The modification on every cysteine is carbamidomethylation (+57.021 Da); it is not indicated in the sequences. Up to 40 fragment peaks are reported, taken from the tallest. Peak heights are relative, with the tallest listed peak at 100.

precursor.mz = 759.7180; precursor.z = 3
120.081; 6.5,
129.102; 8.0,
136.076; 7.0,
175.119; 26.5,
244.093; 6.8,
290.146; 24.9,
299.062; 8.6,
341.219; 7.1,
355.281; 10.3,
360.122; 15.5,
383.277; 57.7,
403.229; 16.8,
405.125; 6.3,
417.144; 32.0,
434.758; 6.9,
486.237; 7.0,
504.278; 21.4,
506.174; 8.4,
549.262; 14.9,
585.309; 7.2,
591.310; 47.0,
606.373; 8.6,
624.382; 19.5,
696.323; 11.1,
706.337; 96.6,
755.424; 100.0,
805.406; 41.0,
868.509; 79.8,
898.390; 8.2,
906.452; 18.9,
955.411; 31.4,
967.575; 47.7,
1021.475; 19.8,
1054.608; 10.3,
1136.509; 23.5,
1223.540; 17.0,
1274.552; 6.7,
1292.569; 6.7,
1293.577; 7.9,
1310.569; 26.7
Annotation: {"175.12": "y1 +R", "290.15": "y2 +D", "403.23": "y3 +I", "504.28": "y4 +T", "591.31": "y5 +S", "706.34": "y6 +D", "805.41": "y7 +V", "906.45": "y8 +T", "1021.48": "y9 +D", "1136.51": "y10 +D", "1223.54": "y11 +S", "1310.57": "y12 +S", "383.28": "b3 +RIL", "624.38": "b6 +PGS", "755.42": "b7 +M", "868.51": "b8 +I", "434.76": "b8^2", "967.58": "b9 +V", "1054.61": "b10 +S", "1292.57": "y12-H2O", "696.32": "y13-H2O^2", "606.37": "b6-H2O", "355.28": "a3", "405.13": "internal SSDD", "486.24": "internal PGSMI", "585.31": "internal PGSMIV", "1293.58": "y12-H2O iso1"}
Matches:
* RILPGSMIVSSDDTVDSTIDR 99%
PTMs: none
Formula: C94H161N27O36S
Calculated mass: 2276.1318 Da
Precursor error: +0.2 ppm
Explained intensity: 83%
Bonds covered: 16 of 20
Protein match: Lariat debranching enzyme (DBR1, Q9UK59)
Protein positions: 469-489
Taxon: Homo sapiens

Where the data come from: The sample under study is from Homo sapiens. Ions fragmented via HCD.